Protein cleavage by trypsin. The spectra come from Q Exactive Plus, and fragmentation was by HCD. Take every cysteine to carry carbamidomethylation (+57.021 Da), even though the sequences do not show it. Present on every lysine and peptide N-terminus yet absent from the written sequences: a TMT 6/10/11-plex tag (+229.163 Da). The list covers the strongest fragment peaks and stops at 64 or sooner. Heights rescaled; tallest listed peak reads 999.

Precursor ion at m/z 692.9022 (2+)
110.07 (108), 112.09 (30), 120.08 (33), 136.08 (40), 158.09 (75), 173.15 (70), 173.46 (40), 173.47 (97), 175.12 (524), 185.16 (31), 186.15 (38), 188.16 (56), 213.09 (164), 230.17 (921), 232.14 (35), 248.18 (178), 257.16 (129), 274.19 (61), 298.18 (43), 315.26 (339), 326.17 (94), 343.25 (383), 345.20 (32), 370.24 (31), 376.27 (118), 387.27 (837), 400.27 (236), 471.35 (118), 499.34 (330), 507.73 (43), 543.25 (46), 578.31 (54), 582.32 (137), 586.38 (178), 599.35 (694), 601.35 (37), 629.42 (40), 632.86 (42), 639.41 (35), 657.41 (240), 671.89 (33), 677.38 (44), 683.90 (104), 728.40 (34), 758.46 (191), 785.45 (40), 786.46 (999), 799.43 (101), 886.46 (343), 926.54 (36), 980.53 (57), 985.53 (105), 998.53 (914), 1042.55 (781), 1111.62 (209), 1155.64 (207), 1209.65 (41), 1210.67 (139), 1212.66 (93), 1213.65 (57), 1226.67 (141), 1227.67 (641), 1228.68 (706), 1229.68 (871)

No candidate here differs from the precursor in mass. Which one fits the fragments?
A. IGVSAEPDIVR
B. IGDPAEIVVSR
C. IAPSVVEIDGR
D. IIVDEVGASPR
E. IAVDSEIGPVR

A fits best. Ion matches (b and y): 17 for A, 6 for B, 5 for C, 4 for D and 6 for E.

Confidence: almost certain
Fragment ions: 112.09 [R-NH3 immonium], 158.09 [y1-NH3], 175.12 [y1], 213.09 [int(PD)], 230.17 [tag ion], 257.16 [y2-NH3], 274.19 [y2], 315.26 [a1], 326.17 [int(PDI)], 343.25 [b1], 370.24 [y3-NH3], 387.27 [y3], 400.27 [b2], 471.35 [a3], 499.34 [b3], 582.32 [y5-NH3], 586.38 [b4], 599.35 [y5], 629.42 [a5], 639.41 [b5-H2O], 657.41 [b5], 683.90 [parent-H2O^2], 728.40 [y6], 758.46 [a6], 786.46 [b6], 799.43 [y7], 886.46 [y8], 985.53 [y9], 998.53 [b8], 1042.55 [y10], 1111.62 [b9]